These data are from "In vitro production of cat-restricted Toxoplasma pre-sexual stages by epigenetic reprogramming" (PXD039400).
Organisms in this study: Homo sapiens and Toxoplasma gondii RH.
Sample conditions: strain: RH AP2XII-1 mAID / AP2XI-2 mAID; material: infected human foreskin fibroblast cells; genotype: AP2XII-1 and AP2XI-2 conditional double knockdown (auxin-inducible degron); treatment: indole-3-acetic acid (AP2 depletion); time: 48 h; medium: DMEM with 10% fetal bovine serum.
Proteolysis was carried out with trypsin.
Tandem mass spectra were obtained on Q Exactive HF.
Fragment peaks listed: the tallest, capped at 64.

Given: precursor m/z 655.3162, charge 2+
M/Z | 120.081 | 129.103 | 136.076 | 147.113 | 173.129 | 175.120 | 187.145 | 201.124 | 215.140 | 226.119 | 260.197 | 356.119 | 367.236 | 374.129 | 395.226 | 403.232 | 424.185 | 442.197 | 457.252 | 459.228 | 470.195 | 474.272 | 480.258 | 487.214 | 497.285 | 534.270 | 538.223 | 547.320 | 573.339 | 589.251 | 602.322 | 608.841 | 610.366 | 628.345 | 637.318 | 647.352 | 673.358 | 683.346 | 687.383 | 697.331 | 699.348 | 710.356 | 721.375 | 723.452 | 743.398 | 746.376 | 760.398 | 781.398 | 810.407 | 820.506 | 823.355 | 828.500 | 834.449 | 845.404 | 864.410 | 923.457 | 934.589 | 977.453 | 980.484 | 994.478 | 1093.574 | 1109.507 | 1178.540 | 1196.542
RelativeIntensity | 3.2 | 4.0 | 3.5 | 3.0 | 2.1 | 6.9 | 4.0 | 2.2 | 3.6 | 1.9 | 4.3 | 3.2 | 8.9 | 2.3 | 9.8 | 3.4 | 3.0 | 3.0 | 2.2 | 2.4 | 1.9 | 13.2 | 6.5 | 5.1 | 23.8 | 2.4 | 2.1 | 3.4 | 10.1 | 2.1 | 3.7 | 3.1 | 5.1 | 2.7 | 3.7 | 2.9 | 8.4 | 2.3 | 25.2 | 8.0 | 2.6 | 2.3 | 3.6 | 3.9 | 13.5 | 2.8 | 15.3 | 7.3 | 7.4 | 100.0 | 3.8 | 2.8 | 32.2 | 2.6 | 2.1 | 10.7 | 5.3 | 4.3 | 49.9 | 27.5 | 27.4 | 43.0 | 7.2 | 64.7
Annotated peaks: y1 +R (175.120) | y3 +ID (403.232) | y4 +A (474.272) | y5 +V (573.339) | y6 +N (687.383) | y7 +F (834.449) | y8 +C(cam) (994.478) | y9 +D (1109.507) | y10 +S (1196.542) | b2 +IS (201.124) | y8-NH3 (977.453) | y10-H2O (1178.540) | a2 (173.129) | imm(F) (120.081)
Peptide call: ISDC(cam)FNVAIDR
How sure: 99%
Mods: carbamidomethylation on C4
Calculated mass: 1308.6132 Da
Precursor error: +3.5 ppm
Bond coverage: 9 of 10
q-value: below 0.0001
From protein: Micronemal protein 1 galectin-like domain-containing protein (BN1205_034010, B9QG92)
Measured neutral mass: 1308.618 Da
Order not fixed by the main ion series: I9-D10